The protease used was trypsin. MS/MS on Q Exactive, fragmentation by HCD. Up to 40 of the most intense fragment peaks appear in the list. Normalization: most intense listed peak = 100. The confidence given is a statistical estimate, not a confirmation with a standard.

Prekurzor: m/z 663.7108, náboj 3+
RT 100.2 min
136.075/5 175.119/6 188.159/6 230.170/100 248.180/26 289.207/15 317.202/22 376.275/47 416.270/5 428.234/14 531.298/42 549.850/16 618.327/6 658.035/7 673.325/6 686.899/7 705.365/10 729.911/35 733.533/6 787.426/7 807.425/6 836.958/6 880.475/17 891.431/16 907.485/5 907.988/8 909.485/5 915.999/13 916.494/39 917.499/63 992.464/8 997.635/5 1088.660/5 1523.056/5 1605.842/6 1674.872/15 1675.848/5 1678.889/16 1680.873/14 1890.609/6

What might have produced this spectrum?
[+229.1629]-SVDSSGETTYK[+229.1629]K[+229.1629] [99%]

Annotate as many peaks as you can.
Y immonium at 136.075; cleaved tag at 230.170; a(1) at 289.207; b(1) at 317.202; y(1) at 376.275; b(2) at 416.270; b(3) at 531.298; y(5)^2+ at 549.850; b(4) at 618.327; precursor-NH3^3+ at 658.035; b(5) at 705.365; y(9)^2+ at 729.911; y(2) at 733.533; y(10)^2+ at 787.426; b(11)^2+ at 807.425; y(11)^2+ at 836.958; b(7) at 891.431; b(8) at 992.464; y(4) at 997.635

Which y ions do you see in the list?
y1, y2, y4, y5, y9, y10 and y11.

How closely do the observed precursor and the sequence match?
By calculation the m/z is 663.7084, which means an error of +3.6 ppm.

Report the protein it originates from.
Phosphatidylinositol 4-phosphate 5-kinase type-1 alpha (PIP5K1A, Q99755), residues 68 to 79.